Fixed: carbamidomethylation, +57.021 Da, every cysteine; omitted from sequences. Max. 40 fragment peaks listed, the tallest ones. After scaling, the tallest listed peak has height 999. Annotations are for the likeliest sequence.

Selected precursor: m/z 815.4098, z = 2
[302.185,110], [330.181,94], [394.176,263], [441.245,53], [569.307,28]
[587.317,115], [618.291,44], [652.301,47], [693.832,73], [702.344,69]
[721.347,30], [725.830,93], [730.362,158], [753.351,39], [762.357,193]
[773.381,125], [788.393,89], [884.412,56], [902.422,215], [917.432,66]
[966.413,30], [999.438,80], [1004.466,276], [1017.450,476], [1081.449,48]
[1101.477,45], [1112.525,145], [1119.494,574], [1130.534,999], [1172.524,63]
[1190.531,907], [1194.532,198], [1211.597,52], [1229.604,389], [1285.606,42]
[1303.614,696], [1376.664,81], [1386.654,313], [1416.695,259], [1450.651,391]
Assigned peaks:
mz,ion
618.291,y5
788.393,y7
917.432,y8
1004.466,y9
1119.494,y10
1190.531,y11
1303.614,y12
1416.695,y13
1101.477,y10-H2O
1172.524,y11-H2O
1285.606,y12-H2O
Interpretation: NVIIAN[Deamidated]SEGIQEADR, 99%
PTMs: deamidation on N6
Molecular formula: C67H112N20O27
Intensity explained: 38%
Backbone bonds with an ion: 8 of 14
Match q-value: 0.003
Order taken from the database: N1-V2, G9-I10, Q11-R15

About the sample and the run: Source organism: Arabidopsis thaliana. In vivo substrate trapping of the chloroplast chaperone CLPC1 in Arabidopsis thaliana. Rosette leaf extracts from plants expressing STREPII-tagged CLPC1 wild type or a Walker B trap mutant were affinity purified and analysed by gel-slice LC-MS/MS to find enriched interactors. Experimental condition: material: rosette leaf, StrepTactin affinity eluate. The proteins had been digested by trypsin. The spectra were recorded on Q Exactive.